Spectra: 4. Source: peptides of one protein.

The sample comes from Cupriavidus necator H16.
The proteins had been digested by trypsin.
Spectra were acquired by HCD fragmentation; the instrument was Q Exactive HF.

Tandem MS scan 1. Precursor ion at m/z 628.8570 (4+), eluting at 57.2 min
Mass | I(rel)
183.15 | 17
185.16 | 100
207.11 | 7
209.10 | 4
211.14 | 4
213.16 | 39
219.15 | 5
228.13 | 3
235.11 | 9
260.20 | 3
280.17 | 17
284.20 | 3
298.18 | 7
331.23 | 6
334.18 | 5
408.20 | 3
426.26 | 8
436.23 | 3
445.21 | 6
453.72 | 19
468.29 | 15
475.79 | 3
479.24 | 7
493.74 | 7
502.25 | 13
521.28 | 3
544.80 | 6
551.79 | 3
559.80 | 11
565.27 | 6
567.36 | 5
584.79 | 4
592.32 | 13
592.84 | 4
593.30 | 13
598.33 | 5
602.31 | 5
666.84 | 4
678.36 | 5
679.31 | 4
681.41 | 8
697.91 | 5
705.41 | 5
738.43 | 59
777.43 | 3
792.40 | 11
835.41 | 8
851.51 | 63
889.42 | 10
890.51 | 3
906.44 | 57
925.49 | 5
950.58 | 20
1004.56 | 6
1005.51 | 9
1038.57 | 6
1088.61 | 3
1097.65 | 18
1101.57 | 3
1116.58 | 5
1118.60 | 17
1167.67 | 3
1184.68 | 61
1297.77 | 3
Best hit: LVAGVAHELNNPISFVLGNVHALK (confidence 99%)
Peaks accounted for:
  183.15 internal-PI-CO
  185.16 a2
  207.11 internal-SF-CO
  209.10 internal-AH
  211.14 internal-PI
  213.16 b2
  228.13 internal-LN
  235.11 internal-SF
  260.20 y2
  280.17 internal-PIS-H2O
  284.20 b3
  298.18 internal-PIS
  331.23 y3
  334.18 internal-SFV
  408.20 internal-GNVH
  426.26 y8 2+
  468.29 y4
  475.79 y9 2+
  559.80 b11 2+
  567.36 y5
  592.84 y11 2+
  681.41 y6
  697.91 y13 2+
  738.43 y7
  777.43 b8
  851.51 y8
  890.51 b9
  950.58 y9
  1004.56 b10
  1097.65 y10
  1101.57 b11-NH3
  1118.60 b11
  1184.68 y11
  1297.77 y12

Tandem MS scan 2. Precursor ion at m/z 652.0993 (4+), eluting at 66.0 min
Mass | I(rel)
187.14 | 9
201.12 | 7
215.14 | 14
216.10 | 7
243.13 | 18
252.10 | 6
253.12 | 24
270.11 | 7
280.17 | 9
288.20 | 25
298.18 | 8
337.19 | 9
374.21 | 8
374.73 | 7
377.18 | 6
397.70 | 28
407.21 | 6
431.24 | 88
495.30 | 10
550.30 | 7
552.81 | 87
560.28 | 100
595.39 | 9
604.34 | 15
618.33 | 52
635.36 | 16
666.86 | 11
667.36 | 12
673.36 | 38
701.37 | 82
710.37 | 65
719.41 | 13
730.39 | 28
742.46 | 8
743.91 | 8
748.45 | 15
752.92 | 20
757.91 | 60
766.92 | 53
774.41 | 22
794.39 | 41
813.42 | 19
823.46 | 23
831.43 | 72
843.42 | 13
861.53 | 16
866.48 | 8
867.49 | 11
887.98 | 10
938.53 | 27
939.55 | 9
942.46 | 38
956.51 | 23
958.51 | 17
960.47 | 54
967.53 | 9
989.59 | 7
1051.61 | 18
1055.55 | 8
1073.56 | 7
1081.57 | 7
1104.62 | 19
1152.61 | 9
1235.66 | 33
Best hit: LRIDHILQDMPSLIEGTLEGAQR (confidence 99%)
Peaks accounted for:
  187.14 internal-TL-CO
  201.12 internal-SL
  215.14 internal-TL
  243.13 internal-IE
  280.17 internal-PSL-H2O
  298.18 internal-PSL
  337.19 y6 2+
  374.21 y3
  374.73 b6 2+
  407.21 y8-H2O 2+
  431.24 y4
  495.30 b8 2+
  552.81 b9 2+
  560.28 y5
  618.33 b10 2+
  635.36 b5
  666.86 b11 2+
  667.36 b11 2+ M+1
  673.36 y6
  701.37 b12-H2O 2+
  710.37 b12 2+
  748.45 b6
  757.91 b13-H2O 2+
  766.92 b13 2+
  774.41 y7
  813.42 y8-H2O
  823.46 b14 2+
  831.43 y8
  861.53 b7
  887.98 b15 2+
  942.46 y9-H2O
  960.47 y9
  989.59 b8
  1055.55 y10-H2O
  1073.56 y10
  1104.62 b9
  1235.66 b10

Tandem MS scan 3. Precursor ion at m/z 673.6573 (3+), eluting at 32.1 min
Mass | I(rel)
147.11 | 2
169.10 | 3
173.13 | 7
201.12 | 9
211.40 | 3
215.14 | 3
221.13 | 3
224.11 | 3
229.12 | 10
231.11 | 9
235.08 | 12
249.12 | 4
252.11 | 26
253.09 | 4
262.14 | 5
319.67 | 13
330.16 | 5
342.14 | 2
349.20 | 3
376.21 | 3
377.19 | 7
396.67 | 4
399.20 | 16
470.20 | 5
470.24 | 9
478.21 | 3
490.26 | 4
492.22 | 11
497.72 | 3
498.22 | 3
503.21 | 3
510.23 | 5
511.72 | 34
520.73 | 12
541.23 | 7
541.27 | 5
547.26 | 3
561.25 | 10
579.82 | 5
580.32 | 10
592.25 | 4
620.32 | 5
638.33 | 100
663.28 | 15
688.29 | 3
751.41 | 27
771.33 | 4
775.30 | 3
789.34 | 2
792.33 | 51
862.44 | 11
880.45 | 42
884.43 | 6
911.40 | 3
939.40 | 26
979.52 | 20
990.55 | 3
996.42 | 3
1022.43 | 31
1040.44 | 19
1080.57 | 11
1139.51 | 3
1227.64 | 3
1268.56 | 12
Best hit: NHPEGGAEFTVELPAAHDK (confidence 99%)
Peaks accounted for:
  147.11 y1
  169.10 internal-PA
  173.13 internal-TV-CO
  201.12 internal-TV
  221.13 internal-FT-CO
  224.11 a2
  229.12 internal-VE
  231.11 internal-FT-H2O
  235.08 b2-NH3
  249.12 internal-FT
  252.11 b2
  253.09 internal-HD
  262.14 y2
  319.67 y6 2+
  330.16 internal-TVE
  376.21 y7 2+
  377.19 internal-PAAH
  396.67 b8 2+
  399.20 y3
  470.20 b9 2+
  470.24 y4
  478.21 b4
  490.26 y9 2+
  492.22 internal-PAAHD
  511.72 b10-H2O 2+
  520.73 b10 2+
  541.23 internal-PEGGAE
  541.27 y5
  561.25 b11-H2O 2+
  592.25 b6
  620.32 y6-H2O
  638.33 y6
  663.28 b7
  751.41 y7
  775.30 b8-NH3
  792.33 b8
  862.44 y8-H2O
  880.45 y8
  884.43 y17 2+
  911.40 a9
  939.40 b9
  979.52 y9
  1022.43 b10-H2O
  1040.44 b10
  1080.57 y10
  1139.51 b11
  1227.64 y11
  1268.56 b12

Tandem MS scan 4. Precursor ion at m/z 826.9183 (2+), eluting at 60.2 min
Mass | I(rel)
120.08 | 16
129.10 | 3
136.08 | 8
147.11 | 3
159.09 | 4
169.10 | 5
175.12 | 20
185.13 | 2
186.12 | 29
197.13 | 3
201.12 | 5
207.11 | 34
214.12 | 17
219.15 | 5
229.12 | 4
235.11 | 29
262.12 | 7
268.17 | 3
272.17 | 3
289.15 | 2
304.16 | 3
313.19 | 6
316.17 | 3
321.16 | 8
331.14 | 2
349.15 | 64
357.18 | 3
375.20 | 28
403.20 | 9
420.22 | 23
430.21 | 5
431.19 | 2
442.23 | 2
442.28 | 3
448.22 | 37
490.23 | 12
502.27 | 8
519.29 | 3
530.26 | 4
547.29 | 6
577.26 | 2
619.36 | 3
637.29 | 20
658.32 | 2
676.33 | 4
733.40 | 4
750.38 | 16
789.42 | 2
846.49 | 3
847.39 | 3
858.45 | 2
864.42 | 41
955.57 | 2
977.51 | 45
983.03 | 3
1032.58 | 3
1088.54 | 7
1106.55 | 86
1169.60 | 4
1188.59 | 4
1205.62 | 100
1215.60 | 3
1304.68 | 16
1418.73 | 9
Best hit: SFNVVELNLFDAER (confidence 99%)
Peaks accounted for:
  120.08 Imm-F
  175.12 y1
  186.12 internal-NV-CO
  201.12 internal-VE-CO
  207.11 a2
  214.12 internal-NV
  229.12 internal-VE
  235.11 b2
  262.12 internal-FN
  304.16 y2
  313.19 internal-NVV
  321.16 a3
  331.14 b3-H2O
  349.15 b3
  357.18 internal-ELN
  375.20 y3
  420.22 a4
  430.21 b4-H2O
  431.19 b4-NH3
  442.23 internal-NVVE
  448.22 b4
  490.23 y4
  519.29 a5
  530.26 b5-NH3
  547.29 b5
  637.29 y5
  658.32 b6-H2O
  676.33 b6
  750.38 y6
  789.42 b7
  847.39 y7-NH3
  864.42 y7
  977.51 y8
  1088.54 y9-H2O
  1106.55 y9
  1188.59 y10-NH3
  1205.62 y10
  1304.68 y11
  1418.73 y12

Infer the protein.
histidine kinase (hoxJ, Q7WXU0).

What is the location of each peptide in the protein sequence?
SFNVVELNLFDAER (136-149), LVAGVAHELNNPISFVLGNVHALK (214-237), LRIDHILQDMPSLIEGTLEGAQR (266-288), NHPEGGAEFTVELPAAHDK (441-459).

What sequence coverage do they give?
17% of the sequence (80 out of 466 residues).